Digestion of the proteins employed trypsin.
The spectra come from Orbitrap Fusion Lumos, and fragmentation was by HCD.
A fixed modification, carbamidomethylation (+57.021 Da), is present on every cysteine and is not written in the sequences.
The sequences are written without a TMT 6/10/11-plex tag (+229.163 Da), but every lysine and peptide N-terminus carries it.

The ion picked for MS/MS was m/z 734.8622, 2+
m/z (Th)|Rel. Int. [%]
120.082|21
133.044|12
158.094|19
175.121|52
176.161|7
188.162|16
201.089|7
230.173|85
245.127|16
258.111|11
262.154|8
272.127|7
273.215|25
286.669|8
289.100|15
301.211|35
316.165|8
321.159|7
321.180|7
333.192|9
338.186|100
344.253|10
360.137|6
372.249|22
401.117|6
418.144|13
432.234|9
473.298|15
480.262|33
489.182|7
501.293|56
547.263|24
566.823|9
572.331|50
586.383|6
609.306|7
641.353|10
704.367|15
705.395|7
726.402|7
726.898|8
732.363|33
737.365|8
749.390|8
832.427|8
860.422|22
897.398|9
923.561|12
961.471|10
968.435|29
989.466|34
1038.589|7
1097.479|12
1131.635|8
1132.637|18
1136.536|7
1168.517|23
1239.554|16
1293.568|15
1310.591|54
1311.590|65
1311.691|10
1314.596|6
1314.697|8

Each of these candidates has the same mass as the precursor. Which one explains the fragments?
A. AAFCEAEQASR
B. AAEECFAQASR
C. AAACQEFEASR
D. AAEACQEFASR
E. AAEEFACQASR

The answer is D, AAEACQEFASR. Match counts for b and y ions: 8 for A, 10 for B, 10 for C, 18 for D and 10 for E.

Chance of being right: 99%
Interpreted peaks:
y1 175.121
y2 262.154
y3 333.192
y4 480.262
y5 609.306
y6 737.365
y7 897.398
y8 968.435
y9 1097.479
y10 1168.517
b1 301.211
b2 372.249
b3 501.293
b4 572.331
b5 732.363
b6 860.422
b7 989.466
b8 1136.536
y1-17 158.094
y2-17 245.127
y3-17 316.165
a1 273.215
a2 344.253
a3 473.298
a5 704.367
a6 832.427
a7 961.471
int AE 201.089
int QE 258.111
int AEA 272.127
int CQ 289.100
int ACQ 360.137
int CQE 418.144
int EACQ 489.182
imm. F 120.082
imm. C(cam) 133.044
whole tag 230.173
Likely co-fragmented peptide: SDDIKDYR/2 at m/z 735.41, with y2 338.186, b2 432.234, b3 547.263, y5 923.561, y6 1038.589, b6 1132.637